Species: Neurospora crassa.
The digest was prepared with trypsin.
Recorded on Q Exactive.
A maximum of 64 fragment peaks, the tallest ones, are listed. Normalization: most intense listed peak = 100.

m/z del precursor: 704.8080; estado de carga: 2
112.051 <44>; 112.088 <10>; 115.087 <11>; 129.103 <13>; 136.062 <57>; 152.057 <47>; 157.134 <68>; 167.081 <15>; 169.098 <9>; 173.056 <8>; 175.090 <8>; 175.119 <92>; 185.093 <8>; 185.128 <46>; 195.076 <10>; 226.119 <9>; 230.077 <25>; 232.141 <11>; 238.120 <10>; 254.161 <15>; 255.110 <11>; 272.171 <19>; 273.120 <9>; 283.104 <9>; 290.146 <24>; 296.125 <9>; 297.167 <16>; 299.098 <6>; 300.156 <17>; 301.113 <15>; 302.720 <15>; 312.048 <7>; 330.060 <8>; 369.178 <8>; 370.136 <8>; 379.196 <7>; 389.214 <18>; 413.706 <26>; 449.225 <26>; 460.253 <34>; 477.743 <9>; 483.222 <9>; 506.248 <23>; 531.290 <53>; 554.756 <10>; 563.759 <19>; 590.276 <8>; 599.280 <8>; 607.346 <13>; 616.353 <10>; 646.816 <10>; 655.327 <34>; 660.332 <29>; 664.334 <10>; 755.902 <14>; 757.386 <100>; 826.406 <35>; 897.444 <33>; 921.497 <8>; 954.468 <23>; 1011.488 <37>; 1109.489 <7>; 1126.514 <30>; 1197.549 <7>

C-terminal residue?
Arginine [R].

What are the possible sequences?
LADGGAS(ph)PEAAVDR
Posterior probability: 99%

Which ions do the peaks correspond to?
* 757.39 = y7+
* 175.12 = y1+
* 157.13 = a2+
* 531.29 = y5+
* 185.13 = b2+
* 1011.49 = y11-H3PO4+
* 826.41 = y8-H3PO4+
* 460.25 = y4+
* 897.44 = y9-H3PO4+
* 1126.51 = y12-H3PO4+
* 660.33 = y6+
* 413.71 = y8-H3PO4++
* 449.23 = y9-H3PO4++
* 230.08 = int. DGG
* 290.15 = y2+
* 954.47 = y10-H3PO4+
* 506.25 = y11-H3PO4++
* 563.76 = y12-H3PO4++
* 389.21 = y3+
* 300.16 = b3+
* 301.11 = int. ADGG
* 112.09 = imm. R-NH3
* 273.12 = y2-NH3+
* 599.28 = y13-H3PO4++
* 173.06 = int. DG
* 369.18 = int. PEAA
* 379.20 = y7++
* 1197.55 = y13-H3PO4+

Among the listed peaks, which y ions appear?
y1, y2, y3, y4, y5, y6 and y7.

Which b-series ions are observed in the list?
b2 and b3.

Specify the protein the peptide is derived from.
Uncharacterized protein (NCU00125, U9W327), residues 236 to 249.